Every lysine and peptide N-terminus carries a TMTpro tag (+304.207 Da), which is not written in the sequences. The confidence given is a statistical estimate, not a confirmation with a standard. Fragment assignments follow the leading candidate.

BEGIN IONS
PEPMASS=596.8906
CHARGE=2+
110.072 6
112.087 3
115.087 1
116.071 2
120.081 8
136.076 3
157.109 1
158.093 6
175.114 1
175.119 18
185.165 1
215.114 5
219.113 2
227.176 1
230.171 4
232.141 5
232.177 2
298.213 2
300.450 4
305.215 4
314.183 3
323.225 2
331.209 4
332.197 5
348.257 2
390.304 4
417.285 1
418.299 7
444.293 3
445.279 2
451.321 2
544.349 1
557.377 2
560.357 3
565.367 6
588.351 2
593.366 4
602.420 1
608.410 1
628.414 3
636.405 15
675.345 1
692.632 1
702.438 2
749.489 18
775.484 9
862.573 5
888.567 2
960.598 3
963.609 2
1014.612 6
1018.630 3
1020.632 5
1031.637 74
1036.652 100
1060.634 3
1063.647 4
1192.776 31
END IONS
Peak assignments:
112.087 → immonium R-NH3
120.081 → immonium F
157.109 → y1-H2O
158.093 → y1-NH3
175.119 → y1
215.114 → y2-NH3
232.141 → y2
298.213 → int AII
305.215 → whole tag
314.183 → y3-NH3
331.209 → y3
332.197 → int FAI
390.304 → a1
418.299 → b1
444.293 → y4
445.279 → int FAII
557.377 → y5
565.367 → b2
608.410 → a3
628.414 → y6
636.405 → b3
749.489 → b4
775.484 → y7
862.573 → b5
1192.776 → precursor
Best hit: LFAIIVGR
Certainty: very high
Monoisotopic mass: 1191.7664 Da
Intensity explained: 40%
Bond coverage: 7 of 7

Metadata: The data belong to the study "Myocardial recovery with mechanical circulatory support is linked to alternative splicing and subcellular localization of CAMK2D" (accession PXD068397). The sample comes from Homo sapiens. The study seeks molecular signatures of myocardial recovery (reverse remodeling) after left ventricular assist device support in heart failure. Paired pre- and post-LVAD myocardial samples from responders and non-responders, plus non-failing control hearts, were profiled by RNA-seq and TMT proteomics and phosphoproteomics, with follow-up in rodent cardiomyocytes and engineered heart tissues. Proteins were proteolysed with trypsin. Run on Q Exactive HF-X. The software merged each recognised isotope cluster into one peak at charge 1.